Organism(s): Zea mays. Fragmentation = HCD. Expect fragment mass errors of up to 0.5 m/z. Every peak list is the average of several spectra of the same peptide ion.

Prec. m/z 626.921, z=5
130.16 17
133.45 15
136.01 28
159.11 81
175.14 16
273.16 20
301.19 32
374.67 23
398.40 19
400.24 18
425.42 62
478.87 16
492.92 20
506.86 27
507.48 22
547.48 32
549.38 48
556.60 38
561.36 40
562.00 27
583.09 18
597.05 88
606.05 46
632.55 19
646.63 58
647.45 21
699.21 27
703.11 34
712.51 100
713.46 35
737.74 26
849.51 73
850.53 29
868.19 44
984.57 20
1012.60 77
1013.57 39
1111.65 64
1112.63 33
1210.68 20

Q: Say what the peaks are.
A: {"y1 +R": 175.14, "y4 +FNL": 549.38, "y5 +Y": 712.51, "y6 +H": 849.51, "y6^2": 425.42, "y7 +Y": 1012.60, "y7^2": 506.86, "y8 +V": 1111.65, "y8^2": 556.60, "y9 +V": 1210.68, "y9^2": 606.05, "y10^2 +W": 699.21, "b10": 984.57, "b10^2": 492.92, "b11^2 +H": 561.36, "b12^2 +A": 597.05, "b13^2 +V": 646.63, "b14^2 +L": 703.11, "b17^2 +SEN": 868.19, "b15-H2O^2": 737.74, "Imm-Y": 136.01, "Imm-W": 159.11, "y5 13C": 713.46, "y6 13C": 850.53, "y7 13C": 1013.57, "y8 13C": 1112.63}

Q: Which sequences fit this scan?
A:
- VTHHGAQGPVHAVLSENWVVYHYFNLR (99%)

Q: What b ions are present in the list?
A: b10, b11, b12, b13, b14 and b17.

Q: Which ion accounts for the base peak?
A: m/z 712.51 is assigned as y5, that is, the last 5 residues (YFNLR), charge 1+.

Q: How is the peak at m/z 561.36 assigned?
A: m/z: 561.36 | Ion: b11^2 | Description: the first 11 residues (VTHHGAQGPVH), charge 2+

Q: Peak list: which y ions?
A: y1, y4, y5, y6, y7, y8, y9 and y10.